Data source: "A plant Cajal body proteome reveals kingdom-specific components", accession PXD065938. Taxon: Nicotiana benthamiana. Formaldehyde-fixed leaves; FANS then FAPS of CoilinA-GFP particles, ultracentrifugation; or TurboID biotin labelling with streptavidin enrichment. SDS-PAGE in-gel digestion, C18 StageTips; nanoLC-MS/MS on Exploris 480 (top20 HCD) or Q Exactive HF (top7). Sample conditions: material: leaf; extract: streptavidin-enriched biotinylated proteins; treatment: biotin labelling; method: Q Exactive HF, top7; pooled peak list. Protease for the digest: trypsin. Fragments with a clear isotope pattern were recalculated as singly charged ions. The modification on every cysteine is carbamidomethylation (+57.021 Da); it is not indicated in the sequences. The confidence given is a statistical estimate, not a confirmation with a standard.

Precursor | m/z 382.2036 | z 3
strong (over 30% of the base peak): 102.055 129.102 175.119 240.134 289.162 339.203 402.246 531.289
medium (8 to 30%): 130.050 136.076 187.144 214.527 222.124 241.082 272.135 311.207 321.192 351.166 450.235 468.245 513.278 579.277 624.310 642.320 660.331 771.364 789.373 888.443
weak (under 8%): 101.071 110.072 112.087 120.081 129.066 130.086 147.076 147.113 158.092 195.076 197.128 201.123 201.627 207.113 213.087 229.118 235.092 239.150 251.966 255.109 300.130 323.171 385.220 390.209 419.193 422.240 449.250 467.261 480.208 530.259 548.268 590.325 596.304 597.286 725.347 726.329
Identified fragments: y3 402.246; y2 289.162; imm(E) 102.055; y4 531.289; b2-H2O 240.134; y1 175.119; y2-NH3 272.135; y4-H2O 513.278; b5-NH3 597.286; y3-NH3 385.220; imm(R-NH3) 112.087; b5-H2O 596.304; b6-H2O 725.347; y1-NH3 158.092; y5++ 323.171; y3++ 201.627; b6-NH3 726.329
Sequence: KEEINELNR (70%) / QKEVELENR (30%)